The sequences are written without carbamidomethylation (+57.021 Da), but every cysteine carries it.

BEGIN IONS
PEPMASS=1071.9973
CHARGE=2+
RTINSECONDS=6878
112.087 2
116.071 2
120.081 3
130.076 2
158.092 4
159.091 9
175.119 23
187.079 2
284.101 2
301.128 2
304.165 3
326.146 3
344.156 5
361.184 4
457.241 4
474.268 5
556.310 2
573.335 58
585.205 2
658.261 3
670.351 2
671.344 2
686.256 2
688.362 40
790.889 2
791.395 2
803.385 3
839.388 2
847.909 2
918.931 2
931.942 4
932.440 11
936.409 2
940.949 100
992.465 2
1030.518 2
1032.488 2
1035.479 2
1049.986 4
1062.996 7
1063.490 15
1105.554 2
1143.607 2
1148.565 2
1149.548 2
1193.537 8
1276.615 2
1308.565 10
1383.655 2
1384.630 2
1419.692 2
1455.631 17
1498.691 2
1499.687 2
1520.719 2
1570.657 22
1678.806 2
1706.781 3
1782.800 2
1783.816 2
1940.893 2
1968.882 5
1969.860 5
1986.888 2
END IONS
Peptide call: no confident match
Measured neutral mass: 2141.980 Da

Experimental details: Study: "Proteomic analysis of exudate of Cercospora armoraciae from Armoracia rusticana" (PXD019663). Material from Cercospora armoraciae was analysed. Sample conditions: material: hyphal exudate droplets; medium: potato dextrose agar; time: 20 days growth. Enzyme: trypsin. Data were collected on Orbitrap Fusion Lumos.